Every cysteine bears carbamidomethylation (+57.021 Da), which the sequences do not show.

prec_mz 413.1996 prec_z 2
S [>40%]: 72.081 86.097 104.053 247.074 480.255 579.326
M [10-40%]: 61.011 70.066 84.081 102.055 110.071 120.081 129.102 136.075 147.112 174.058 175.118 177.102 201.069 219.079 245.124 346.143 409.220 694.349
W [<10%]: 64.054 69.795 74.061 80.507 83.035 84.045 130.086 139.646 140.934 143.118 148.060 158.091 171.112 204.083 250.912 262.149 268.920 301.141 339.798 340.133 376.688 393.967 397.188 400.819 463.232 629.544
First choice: MDVAFSR [near certain, 99%]
Modified residues: none
Precursor mass error: -0.5 ppm
Share of listed intensity explained: 56%
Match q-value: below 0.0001
Protein's organism: Bacillus atrophaeus
Order taken from the database: none
Peak annotations: 72.081 V immonium | 104.053 M immonium | 120.081 F immonium | 143.118 internal VA-CO | 158.091 y(1)-NH3 | 171.112 internal VA | 175.118 y(1) | 219.079 a(2) | 245.124 y(2)-NH3 | 247.074 b(2) | 262.149 y(2) | 346.143 b(3) | 409.220 y(3) | 463.232 y(4)-NH3 | 480.255 y(4) | 579.326 y(5) | 694.349 y(6)

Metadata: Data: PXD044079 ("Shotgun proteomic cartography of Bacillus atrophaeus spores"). The sample was prepared from Bacillus atrophaeus ATCC 9372. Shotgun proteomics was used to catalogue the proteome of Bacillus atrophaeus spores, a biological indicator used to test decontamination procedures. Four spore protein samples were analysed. Recorded for this sample: strain: ATCC 9372; material: spores; extract: SDS-PAGE single band, trypsin digest. Digest: trypsin. Instrument of acquisition: Q Exactive HF.